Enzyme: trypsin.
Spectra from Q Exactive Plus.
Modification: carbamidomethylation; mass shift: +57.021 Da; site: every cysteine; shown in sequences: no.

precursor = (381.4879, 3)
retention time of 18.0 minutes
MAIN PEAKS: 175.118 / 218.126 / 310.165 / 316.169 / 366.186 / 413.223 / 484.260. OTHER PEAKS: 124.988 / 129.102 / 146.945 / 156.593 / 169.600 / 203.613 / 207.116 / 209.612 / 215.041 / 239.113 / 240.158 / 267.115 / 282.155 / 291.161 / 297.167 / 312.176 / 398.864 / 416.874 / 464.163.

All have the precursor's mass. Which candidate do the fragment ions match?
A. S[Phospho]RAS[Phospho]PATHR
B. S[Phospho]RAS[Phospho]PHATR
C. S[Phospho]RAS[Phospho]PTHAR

(A)

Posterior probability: 99%
Assigned peaks: 413.223 (y3); 175.118 (y1); 484.260 (y4); 312.176 (y2); 464.163 (b4-98); 291.161 (y5(2+)); 207.116 (y3(2+)); 239.113 (int TH); 156.593 (y2(2+)); 297.167 (b3-98); 282.155 (y5-18(2+))